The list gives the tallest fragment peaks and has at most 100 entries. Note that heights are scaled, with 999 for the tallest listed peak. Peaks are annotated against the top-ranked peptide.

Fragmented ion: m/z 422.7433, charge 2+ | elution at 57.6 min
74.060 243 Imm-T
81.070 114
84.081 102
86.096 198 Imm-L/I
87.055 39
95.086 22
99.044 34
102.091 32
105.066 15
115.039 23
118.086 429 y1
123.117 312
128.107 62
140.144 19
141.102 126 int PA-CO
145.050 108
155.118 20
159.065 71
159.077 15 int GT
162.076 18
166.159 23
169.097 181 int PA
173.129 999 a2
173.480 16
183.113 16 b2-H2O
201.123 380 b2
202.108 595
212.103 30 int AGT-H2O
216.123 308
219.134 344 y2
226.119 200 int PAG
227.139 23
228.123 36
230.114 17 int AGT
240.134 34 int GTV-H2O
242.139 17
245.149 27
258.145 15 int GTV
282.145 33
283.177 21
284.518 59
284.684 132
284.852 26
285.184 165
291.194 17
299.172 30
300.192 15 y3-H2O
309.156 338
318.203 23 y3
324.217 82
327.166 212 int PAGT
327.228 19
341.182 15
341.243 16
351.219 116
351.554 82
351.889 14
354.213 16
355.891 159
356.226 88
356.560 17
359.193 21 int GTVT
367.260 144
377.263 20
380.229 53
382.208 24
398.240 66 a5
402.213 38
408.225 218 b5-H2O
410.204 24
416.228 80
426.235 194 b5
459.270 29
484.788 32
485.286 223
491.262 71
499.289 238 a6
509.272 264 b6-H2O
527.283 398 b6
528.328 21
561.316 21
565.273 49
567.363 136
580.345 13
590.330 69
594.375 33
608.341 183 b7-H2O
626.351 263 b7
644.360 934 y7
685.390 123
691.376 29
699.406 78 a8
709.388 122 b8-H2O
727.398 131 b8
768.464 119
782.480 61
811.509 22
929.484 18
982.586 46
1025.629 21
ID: SIPAGTVTV (prob. 0.99)
Elemental formula: C37H65N9O13
Intensity explained: 57%
Bond coverage: 5 of 8
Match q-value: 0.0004
Protein match: Transcription factor Sp1 (SP1, P08047)
Species: Homo sapiens
Measured neutral mass: 843.472 Da

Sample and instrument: Sample origin: Homo sapiens. Sample conditions: run type: fraction series; strain: SK-N-MC expressing HLA-A*02:01; material: cells; health: Ewing sarcoma; treatment: untreated; extract: HLA class I peptides (bb7.2 immunoprecipitation); fraction: 5. The samples were not digested with a protease. Note that the instrument was Orbitrap Fusion.